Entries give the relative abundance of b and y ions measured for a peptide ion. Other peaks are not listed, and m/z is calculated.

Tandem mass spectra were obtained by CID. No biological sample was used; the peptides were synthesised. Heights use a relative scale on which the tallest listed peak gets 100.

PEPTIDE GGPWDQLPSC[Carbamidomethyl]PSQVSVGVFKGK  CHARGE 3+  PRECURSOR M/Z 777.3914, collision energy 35
398.182 2 b4
411.248 2 y8^2+
460.782 2 y9^2+
479.298 3 y4
513.209 6 b5
578.366 1 y5
616.854 9 y12^2+
635.388 8 y6
641.268 6 b6
696.869 8 y13^2+
734.456 7 y7
740.385 6 y14^2+
754.352 28 b7
788.911 100 y15^2+
821.488 6 y8
845.453 39 y16^2+
851.405 3 b8
909.483 27 y17^2+
920.556 4 y9
938.437 1 b9
966.996 37 y18^2+
1048.615 2 y10
1060.036 10 y19^2+
1098.467 3 b10
1108.562 1 y20^2+
1232.700 5 y12

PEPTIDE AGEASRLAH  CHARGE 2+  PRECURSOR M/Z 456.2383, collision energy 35
156.077 45 y1
227.114 7 y2
258.108 6 b3
286.643 2 b6^2+
327.688 14 y6^2+
329.146 3 b4
340.198 5 y3
343.185 2 b7^2+
378.704 2 b8^2+
392.209 22 y7^2+
416.178 8 b5
420.720 33 y8^2+
496.299 6 y4
572.279 7 b6
583.331 67 y5
654.368 20 y6
685.363 12 b7
756.400 100 b8
783.411 2 y7
840.432 1 y8

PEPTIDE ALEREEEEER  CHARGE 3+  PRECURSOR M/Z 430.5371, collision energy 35
175.119 2 y1
185.128 12 b2
304.162 4 y2
364.682 5 b6^2+
488.720 9 y7^2+
493.725 2 b8^2+
553.241 100 y8^2+
562.247 5 y4
609.784 12 y9^2+
728.357 1 b6